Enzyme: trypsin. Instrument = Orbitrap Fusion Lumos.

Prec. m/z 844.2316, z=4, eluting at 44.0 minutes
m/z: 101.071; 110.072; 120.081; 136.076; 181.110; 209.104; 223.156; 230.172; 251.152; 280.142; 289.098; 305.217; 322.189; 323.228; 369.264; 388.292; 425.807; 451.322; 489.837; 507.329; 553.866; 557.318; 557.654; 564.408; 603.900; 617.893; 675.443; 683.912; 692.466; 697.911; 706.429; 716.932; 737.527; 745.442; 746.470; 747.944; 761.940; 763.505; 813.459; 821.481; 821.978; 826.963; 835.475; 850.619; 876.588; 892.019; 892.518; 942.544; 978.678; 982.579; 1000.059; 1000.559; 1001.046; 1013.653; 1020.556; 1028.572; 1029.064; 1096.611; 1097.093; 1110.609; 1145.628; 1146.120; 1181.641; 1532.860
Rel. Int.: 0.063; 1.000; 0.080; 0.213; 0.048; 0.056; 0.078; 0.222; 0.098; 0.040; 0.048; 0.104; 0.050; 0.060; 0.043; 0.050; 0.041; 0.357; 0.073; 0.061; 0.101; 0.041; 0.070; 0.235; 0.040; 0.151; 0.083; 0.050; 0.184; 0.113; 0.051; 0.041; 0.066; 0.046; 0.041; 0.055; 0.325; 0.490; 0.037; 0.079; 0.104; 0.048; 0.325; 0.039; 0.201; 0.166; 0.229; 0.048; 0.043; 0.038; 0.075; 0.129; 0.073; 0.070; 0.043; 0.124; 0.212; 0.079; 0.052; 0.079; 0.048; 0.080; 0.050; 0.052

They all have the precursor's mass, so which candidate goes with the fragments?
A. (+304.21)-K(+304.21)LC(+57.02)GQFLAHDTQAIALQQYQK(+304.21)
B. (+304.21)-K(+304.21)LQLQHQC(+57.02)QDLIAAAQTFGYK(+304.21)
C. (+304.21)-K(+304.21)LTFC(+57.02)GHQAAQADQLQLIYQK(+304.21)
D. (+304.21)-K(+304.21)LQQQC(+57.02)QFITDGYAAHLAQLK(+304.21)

Best fit: D

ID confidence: 0.99
Assignments: 101.071 = Q immonium | 110.072 = H immonium | 120.081 = F immonium | 136.076 = Y immonium | 181.110 = int(AH-CO) | 209.104 = int(AH) | 223.156 = int(HL-CO) | 251.152 = int(HL) | 280.142 = int(AAH) | 289.098 = int(QC(+57.02)) | 305.217 = tag ion | 322.189 = int(AHL) | 369.264 = b1^2 | 425.807 = b2^2 | 451.322 = y1 | 489.837 = b3^2 | 507.329 = y6^2 | 553.866 = b4^2 | 564.408 = y2 | 617.893 = b5^2 | 675.443 = y3-NH3 | 692.466 = y3 | 697.911 = b6^2 | 737.527 = b1 | 746.470 = y4-NH3 | 761.940 = b7^2 | 763.505 = y4 | 826.963 = b8-NH3^2 | 835.475 = b8^2 | 850.619 = b2 | 876.588 = y5 | 892.019 = b9^2 | 892.518 = b9^2 isotope | 942.544 = b10^2 | 978.678 = b3 | 1000.059 = b11^2 | 1000.559 = b11^2 isotope | 1013.653 = y6 | 1028.572 = b12^2 | 1145.628 = b14^2 | 1146.120 = b14^2 isotope